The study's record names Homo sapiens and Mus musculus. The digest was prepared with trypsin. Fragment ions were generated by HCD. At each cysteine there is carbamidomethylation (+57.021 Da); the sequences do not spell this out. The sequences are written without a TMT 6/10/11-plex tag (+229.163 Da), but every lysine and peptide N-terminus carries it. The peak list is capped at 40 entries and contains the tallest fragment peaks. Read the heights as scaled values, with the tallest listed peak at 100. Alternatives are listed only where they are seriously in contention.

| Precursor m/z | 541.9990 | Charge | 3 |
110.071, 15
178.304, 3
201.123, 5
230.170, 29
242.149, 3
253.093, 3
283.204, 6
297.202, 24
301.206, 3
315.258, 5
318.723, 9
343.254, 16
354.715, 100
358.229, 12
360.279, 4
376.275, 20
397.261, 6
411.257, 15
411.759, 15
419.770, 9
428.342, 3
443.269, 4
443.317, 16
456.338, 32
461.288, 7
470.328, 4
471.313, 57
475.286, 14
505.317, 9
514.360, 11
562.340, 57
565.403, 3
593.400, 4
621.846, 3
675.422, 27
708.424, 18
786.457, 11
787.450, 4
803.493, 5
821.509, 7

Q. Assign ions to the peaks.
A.
- y_1, 376.275
- y_2, 505.317
- y_3, 562.340
- y_4, 675.422
- b_1, 343.254
- b_2, 456.338
- b_3, 593.400
- b_3^2, 297.202
- b_4, 708.424
- b_4^2, 354.715
- b_5, 821.509
- b_5^2, 411.257
- b_6^2, 475.286
- y_5-NH3, 786.457
- a_1, 315.258
- a_2, 428.342
- a_3, 565.403
- internal-LQ, 242.149
- internal-HD, 253.093
- Imm-H, 110.071
- whole tag, 230.170
- b_5^2 isotope, 411.759

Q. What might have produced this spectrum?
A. LLHDLQIGEK
How sure: near certain
Other candidates: none in contention

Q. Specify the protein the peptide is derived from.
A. RNA-binding protein 25 (RBM25, P49756, Homo sapiens), residues 146 to 155; number of other genes with the same peptide: 1.